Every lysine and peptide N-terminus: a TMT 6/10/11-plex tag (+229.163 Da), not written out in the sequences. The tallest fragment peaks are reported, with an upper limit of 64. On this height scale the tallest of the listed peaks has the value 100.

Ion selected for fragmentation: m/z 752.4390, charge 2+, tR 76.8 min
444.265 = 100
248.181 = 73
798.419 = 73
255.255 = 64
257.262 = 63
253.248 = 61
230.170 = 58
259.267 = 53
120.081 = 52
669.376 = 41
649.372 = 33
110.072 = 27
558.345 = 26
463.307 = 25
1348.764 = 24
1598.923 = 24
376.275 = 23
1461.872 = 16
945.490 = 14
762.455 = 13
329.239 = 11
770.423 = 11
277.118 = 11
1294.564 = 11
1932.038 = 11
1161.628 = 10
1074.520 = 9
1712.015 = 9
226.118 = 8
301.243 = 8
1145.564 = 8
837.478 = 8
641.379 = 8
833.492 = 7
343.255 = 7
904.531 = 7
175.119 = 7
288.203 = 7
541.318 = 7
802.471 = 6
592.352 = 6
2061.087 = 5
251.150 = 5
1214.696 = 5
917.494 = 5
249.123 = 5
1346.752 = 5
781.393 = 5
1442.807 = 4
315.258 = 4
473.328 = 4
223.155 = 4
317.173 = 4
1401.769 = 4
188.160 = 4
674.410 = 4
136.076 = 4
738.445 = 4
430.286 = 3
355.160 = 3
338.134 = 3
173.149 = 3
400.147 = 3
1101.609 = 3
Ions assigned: 175.12 [y1], 288.20 [y2], 1161.63 [y10], 343.26 [b1], 430.29 [b2], 674.41 [b4], 802.47 [b5], 315.26 [a1], 230.17 [whole tag]
ID: ISMLQVVSELR (fairly high, 90%)
PTMs: only the fixed ones
Elemental formula: C63[13C]4H119N16[15N]O19S
Calculated monoisotopic mass: 1502.8693 Da
Error: -3.9 ppm
Bond coverage: 6 of 10
Protein: Inositol-tetrakisphosphate 1-kinase (KIW84_043569, A0A9D5AUQ3)
Organism: Pisum sativum

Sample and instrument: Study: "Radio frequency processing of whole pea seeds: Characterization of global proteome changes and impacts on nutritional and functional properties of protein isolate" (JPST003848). Derived from Lathyrus oleraceus subsp. oleraceus. Sample conditions: material: seed protein isolate. Cleaved with trypsin. The mass spectrometer was Q Exactive.